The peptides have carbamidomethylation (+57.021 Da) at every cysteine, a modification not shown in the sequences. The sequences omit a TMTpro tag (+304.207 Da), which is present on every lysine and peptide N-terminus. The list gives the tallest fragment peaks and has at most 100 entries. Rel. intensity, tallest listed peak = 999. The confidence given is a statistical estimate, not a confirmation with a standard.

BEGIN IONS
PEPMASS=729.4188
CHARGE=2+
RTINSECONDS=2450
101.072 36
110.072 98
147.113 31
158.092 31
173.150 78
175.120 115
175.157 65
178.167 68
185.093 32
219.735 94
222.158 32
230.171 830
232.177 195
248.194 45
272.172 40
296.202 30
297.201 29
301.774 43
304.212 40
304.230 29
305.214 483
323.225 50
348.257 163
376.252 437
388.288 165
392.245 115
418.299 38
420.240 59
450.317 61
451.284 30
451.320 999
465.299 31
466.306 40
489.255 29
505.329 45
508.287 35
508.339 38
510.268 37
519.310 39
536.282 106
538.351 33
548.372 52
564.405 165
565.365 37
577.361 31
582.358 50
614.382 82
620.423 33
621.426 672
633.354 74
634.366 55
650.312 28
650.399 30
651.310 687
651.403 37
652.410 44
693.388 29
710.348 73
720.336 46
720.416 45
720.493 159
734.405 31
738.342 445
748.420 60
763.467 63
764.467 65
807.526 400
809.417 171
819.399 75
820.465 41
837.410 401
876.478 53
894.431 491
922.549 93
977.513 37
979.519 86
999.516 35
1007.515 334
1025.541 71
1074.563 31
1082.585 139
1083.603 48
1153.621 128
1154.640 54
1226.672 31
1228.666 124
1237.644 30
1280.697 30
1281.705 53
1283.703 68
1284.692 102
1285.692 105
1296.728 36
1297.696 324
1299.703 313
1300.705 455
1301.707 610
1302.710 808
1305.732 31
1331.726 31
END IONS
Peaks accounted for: 451.320 y1 +K, 564.405 y2 +I, 621.426 y3 +G, 720.493 y4 +V, 807.526 y5 +S, 922.549 y6 +D, 1082.585 y7 +C, 376.252 b1 +A, 536.282 b2 +C, 651.310 b3 +D, 738.342 b4 +S, 837.410 b5 +V, 894.431 b6 +G, 1007.515 b7 +I, 720.336 b4-H2O, 819.399 b5-H2O, 348.257 a1, 508.287 a2, 710.348 a4, 809.417 a5, 979.519 a7, 720.416 parent-H2O^2, 305.214 tag ion
Interpretation: ACDSVGIK, firm
Monoisotopic mass: 1456.8205 Da; Intensity explained: 48%; Cleavages seen: 7 of 7; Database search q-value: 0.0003; Precursor neutral mass: 1456.823 Da

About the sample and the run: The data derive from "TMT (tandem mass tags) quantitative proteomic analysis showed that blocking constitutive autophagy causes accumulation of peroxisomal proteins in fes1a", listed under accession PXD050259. Material from Arabidopsis thaliana was analysed. Recorded for this sample: material: seedlings; medium: MS solid medium. The enzyme used for digestion was trypsin. Fragment spectra were generated by HCD and measured on Q Exactive HF.